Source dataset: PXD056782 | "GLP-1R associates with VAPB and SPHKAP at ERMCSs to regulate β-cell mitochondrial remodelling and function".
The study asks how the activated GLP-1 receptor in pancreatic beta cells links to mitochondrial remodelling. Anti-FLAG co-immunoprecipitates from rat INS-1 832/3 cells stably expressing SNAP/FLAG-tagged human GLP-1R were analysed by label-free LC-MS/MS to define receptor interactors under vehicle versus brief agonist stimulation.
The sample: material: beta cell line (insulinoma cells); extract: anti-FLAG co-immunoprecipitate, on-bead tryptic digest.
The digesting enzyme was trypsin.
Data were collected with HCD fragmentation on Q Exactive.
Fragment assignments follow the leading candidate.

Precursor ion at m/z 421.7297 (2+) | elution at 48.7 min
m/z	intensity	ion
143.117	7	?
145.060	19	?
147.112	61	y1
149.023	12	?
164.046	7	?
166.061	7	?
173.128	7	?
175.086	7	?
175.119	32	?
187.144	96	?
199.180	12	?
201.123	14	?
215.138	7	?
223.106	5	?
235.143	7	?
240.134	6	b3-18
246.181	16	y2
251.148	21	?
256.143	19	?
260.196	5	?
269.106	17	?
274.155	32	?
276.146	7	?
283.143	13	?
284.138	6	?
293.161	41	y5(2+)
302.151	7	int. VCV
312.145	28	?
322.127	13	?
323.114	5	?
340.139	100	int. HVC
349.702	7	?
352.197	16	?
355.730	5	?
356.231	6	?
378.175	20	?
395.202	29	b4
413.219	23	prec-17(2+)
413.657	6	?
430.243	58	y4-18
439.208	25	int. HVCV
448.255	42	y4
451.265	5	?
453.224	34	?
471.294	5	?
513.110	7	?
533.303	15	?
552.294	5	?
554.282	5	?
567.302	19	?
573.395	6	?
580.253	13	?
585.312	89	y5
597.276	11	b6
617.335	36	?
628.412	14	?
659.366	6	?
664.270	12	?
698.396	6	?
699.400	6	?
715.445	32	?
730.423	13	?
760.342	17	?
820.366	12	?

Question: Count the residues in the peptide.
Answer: 8 amino acid residues.

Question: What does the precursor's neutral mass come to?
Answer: First m/z − 1.00728, then × 2: 841.445 Da.

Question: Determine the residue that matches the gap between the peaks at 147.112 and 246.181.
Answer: They sit 99.069 apart, and that matches valine (V) (residue mass 99.068).

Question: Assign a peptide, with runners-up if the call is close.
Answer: SVAHVCVK [85%]

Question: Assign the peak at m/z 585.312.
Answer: m/z 585.312 is y5: the last 5 residues (HVCVK), charge 1+.